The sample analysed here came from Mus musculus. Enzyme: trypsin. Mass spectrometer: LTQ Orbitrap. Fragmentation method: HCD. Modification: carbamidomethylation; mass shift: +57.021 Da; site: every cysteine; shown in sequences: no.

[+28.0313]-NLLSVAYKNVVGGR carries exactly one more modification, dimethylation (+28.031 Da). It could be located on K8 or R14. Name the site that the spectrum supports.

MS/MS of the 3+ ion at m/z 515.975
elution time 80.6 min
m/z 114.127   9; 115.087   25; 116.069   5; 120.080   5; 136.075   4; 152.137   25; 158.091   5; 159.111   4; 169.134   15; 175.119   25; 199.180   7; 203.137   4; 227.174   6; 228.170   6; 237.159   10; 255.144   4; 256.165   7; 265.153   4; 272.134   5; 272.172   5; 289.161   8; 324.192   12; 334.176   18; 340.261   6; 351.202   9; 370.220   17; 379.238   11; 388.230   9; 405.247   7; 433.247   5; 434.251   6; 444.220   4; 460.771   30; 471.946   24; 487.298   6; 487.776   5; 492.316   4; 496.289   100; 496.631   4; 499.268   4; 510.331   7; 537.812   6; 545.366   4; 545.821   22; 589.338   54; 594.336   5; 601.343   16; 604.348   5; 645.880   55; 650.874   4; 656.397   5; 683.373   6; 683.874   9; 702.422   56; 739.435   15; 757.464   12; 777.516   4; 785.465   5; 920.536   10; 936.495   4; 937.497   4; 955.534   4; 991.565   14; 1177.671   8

So it is K8: [+28.0313]-NLLSVAYK[+28.0313]NVVGGR. y1 at 175.119, y4 at 388.230 and y6 at 601.343 can be explained by K8 but not by R14.

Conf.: very likely
Identified fragments: y1 175.12; y3 289.16; y4 388.23; y5 487.30; y6 601.34; y7 757.46; y7²⁺ 379.24; y8 920.54; y8²⁺ 460.77; y9 991.57; y9²⁺ 496.29; y10²⁺ 545.82; y11 1177.67; y11²⁺ 589.34; y12²⁺ 645.88; y13²⁺ 702.42; b2 256.17; y1-NH3 158.09; y3-NH3 272.13; y4-H2O 370.22; y9-NH3²⁺ 487.78; a1 115.09; a2 228.17; LL-CO internal 199.18; LL internal 227.17; VAY internal 334.18; immonium Y 136.08